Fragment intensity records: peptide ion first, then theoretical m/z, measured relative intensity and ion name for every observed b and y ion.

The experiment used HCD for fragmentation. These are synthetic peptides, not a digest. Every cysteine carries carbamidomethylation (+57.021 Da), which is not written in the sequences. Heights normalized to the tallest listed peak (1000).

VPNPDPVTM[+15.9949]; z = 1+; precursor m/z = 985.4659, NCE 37
166.053,160 [y1+] / 197.128,660 [b2+] / 267.101,1000 [y2+]
311.171,320 [b3+] / 366.169,70 [y3+] / 408.224,40 [b4+]
463.222,820 [y4+] / 523.251,630 [b5+] / 578.249,40 [y5+]
620.304,110 [b6+] / 675.302,170 [y6+] / 719.372,60 [b7+]
789.345,20 [y7+] / 886.398,20 [y8+]

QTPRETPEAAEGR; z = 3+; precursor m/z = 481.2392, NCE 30
175.119,40 [y1+] / 230.114,60 [b2+] / 232.140,190 [y2+]
252.132,20 [y5++] / 357.182,20 [b6++] / 361.183,140 [y3+]
365.180,150 [y7++] / 432.220,270 [y4+] / 470.230,30 [b8++]
503.257,460 [y5+] / 606.802,1000 [y11++] / 632.300,180 [y6+]
634.299,20 [b12++] / 657.326,90 [y12++] / 713.358,90 [b6+]
729.353,210 [y7+] / 830.400,10 [y8+] / 939.453,20 [b8+]
959.443,10 [y9+]

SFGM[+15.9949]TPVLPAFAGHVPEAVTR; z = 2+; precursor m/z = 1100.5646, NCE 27
175.119,50 [y1+] / 276.167,50 [y2+] / 292.129,50 [b3+]
375.235,25 [y3+] / 439.165,50 [b4+] / 446.272,50 [y4+]
540.212,100 [b5+] / 672.367,625 [y6+] / 676.359,100 [y13++]
732.902,50 [y14++] / 736.333,50 [b7+] / 771.436,100 [y7+]
830.962,400 [y16++] / 849.417,200 [b8+] / 881.486,75 [y17++]
908.495,50 [y8+] / 965.516,125 [y9+] / 983.514,75 [y19++]
1036.553,100 [y10+] / 1183.622,75 [y11+] / 1351.712,1000 [y13+]
1429.693,50 [b14+] / 1464.796,175 [y14+] / 1528.762,150 [b15+]
1660.917,225 [y16+]

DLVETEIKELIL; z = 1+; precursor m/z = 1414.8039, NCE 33
229.118,370 [b2+] / 245.186,11 [y2+] / 328.187,380 [b3+]
457.229,424 [b4+] / 558.277,293 [b5+] / 615.408,380 [y5+]
687.320,772 [b6+] / 728.492,98 [y6+] / 800.404,391 [b7+]
857.534,22 [y7+] / 928.499,54 [b8+] / 958.582,22 [y8+]
1057.541,1000 [b9+] / 1087.625,11 [y9+] / 1170.625,598 [b10+]
1283.709,174 [b11+]

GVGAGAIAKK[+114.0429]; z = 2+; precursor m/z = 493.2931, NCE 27
157.097,260 [b2+] / 214.119,320 [b3+] / 261.156,130 [y1+]
285.156,170 [b4+] / 322.708,30 [y5++] / 342.177,50 [b5+]
351.219,60 [y6++] / 386.737,90 [y7++] / 389.251,190 [y2+]
413.214,80 [b6+] / 415.248,220 [y8++] / 460.288,470 [y3+]
464.782,100 [y9++] / 526.298,50 [b7+] / 573.372,510 [y4+]
597.336,30 [b8+] / 644.409,240 [y5+] / 701.430,1000 [y6+]
772.468,170 [y7+] / 829.489,830 [y8+]

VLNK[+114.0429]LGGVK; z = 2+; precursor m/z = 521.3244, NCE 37
147.113,190 [y1+] / 213.160,210 [b2+] / 246.181,40 [y2+]
303.203,70 [y3+] / 327.203,50 [b3+] / 358.227,30 [y6++]
360.224,480 [y4+] / 415.248,50 [y7++] / 471.790,70 [y8++]
473.308,560 [y5+] / 569.341,80 [b4+] / 682.425,20 [b5+]
715.446,390 [y6+] / 796.468,40 [b7+] / 829.489,1000 [y7+]
942.573,320 [y8+]

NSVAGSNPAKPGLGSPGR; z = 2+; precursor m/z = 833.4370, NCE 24
202.082,20 [b2+] / 301.151,120 [b3+] / 329.193,100 [y3+]
372.188,90 [b4+] / 429.209,30 [b5+] / 473.247,80 [y5+]
516.241,40 [b6+] / 575.820,40 [y12++] / 619.336,40 [y13++]
630.284,140 [b7+] / 643.352,20 [y7+] / 647.847,100 [y14++]
683.365,220 [y15++] / 727.337,20 [b8+] / 732.900,130 [y16++]
740.405,1000 [y8+] / 776.416,60 [y17++] / 798.374,60 [b9+]
868.500,80 [y9+] / 926.469,250 [b10+] / 939.537,20 [y10+]
1036.590,410 [y11+] / 1150.633,80 [y12+] / 1193.627,50 [b13+]
1237.665,30 [y13+] / 1294.686,90 [y14+] / 1337.681,40 [b15+]
1365.723,120 [y15+]

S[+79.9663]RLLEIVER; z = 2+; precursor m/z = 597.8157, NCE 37
175.119,1000 [y1+] / 304.162,80 [y2+] / 324.107,20 [b2+]
403.230,140 [y3+] / 436.266,20 [y7++] / 514.317,990 [y8++]
516.314,450 [y4+] / 645.357,430 [y5+] / 679.317,20 [b5+]
758.441,550 [y6+] / 871.525,560 [y7+]

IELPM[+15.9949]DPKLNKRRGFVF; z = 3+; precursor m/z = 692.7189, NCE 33
166.086,20 [y1+] / 243.134,540 [b2+] / 356.218,20 [b3+]
681.412,1000 [y11++] / 738.925,90 [y12++] / 781.447,10 [y6+]
812.443,70 [y13++] / 860.969,370 [y14++] / 917.511,100 [y15++]
982.033,40 [y16++]